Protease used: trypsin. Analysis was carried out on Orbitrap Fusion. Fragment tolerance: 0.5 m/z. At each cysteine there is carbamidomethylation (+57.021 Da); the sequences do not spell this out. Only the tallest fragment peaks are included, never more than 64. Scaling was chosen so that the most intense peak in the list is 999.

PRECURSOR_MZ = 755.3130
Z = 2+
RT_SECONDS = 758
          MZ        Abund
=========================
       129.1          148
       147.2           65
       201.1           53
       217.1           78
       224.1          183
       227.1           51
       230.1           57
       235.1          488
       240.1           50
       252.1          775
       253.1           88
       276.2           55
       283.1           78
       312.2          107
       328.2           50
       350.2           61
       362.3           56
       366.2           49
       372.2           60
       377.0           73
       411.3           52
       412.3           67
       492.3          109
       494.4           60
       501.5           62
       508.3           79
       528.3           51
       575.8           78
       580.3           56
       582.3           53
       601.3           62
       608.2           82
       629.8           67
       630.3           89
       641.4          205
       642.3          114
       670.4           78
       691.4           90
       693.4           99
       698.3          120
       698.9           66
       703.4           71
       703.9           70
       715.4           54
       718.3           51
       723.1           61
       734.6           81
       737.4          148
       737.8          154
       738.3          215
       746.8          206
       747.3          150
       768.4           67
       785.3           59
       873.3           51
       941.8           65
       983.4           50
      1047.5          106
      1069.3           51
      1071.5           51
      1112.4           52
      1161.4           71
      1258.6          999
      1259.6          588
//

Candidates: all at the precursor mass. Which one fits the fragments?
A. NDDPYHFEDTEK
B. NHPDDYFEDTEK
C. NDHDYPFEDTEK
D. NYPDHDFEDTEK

B, peptide NHPDDYFEDTEK.

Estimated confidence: confident
Matched peaks:
147.2	y1
276.2	y2
377.0	y3
492.3	y4
768.4	y6
1161.4	y9
1258.6	y10
629.8	y10++
698.3	y11++
252.1	b2
129.1	y1-H2O
235.1	b2-NH3
224.1	a2
1259.6	y10 isotope